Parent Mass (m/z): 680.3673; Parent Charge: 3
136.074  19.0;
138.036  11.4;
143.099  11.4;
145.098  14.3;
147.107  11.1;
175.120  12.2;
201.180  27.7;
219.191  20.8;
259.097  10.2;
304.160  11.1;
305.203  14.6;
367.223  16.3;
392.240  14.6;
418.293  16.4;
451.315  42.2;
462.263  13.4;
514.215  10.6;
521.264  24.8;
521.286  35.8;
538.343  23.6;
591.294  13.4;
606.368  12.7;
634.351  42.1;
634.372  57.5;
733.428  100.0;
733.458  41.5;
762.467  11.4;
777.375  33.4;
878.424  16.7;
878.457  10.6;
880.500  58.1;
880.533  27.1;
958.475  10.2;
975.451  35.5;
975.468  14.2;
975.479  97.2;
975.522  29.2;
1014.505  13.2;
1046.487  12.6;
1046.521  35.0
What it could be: {"[iTRAQ8plex]-SEIVFIAPTGEEISSR": "confident"}
PTMs: an iTRAQ 8-plex tag on the N-terminus | Formula: C83[13C]7H147N22[15N]O30 | Monoisotopic mass: 2038.0889 Da | Mass error: -4.3 ppm | Bonds covered: 11 of 15 | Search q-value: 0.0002 | Protein match: MBD domain-containing protein (Ahy_A07g037392, A0A445CIM7) | Protein positions: 99-114
Interpreted peaks:
m/z 733.428: b4
m/z 975.479: y9
m/z 880.500: b5
m/z 634.372: b3
m/z 521.286: b2
m/z 1046.521: y10
m/z 777.375: y7
m/z 878.424: y8
m/z 392.240: b1
m/z 462.263: y4
m/z 606.368: a3
m/z 175.120: y1
m/z 514.215: int(PTGEE)

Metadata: Origin (species): Arachis hypogaea. Conditions of this sample: run type: fraction series; material: shell; extract: high-pH reversed-phase peptide fraction; itraq channels: mixed treatment conditions. Protein digestion was performed with trypsin. MS/MS acquired on TripleTOF 5600.